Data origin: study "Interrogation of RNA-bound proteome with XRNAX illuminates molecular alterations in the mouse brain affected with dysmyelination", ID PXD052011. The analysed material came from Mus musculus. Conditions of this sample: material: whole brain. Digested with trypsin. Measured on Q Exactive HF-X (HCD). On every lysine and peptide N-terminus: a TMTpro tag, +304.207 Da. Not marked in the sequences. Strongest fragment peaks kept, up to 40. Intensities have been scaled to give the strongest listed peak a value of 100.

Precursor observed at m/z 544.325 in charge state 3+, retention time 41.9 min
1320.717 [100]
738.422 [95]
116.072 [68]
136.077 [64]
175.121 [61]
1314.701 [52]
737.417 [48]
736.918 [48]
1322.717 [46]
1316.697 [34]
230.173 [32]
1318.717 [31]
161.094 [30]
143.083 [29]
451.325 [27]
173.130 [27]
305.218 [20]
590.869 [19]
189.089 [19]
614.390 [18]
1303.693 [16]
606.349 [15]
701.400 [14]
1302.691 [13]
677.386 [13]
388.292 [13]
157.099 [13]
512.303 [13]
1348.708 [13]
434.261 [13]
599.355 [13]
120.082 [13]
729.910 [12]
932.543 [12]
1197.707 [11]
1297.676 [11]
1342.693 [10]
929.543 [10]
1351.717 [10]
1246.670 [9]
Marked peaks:
* 175.12 = y1
* 1197.71 = y8
* 599.36 = y8++
* 434.26 = b1
* 606.35 = b3
* 677.39 = b4
* 590.87 = b6++
* 120.08 = imm(F)
* 305.22 = intact tag
Possible peptides:
  ETAAAKFER, 90%
Modified residues: only the fixed ones
Theoretical neutral mass: 1629.9336 Da
Matched intensity: 16%
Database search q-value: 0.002
Protein's organism: Bos taurus
Order not fixed by the main ion series: T2-A3, A5-K6, F7-E8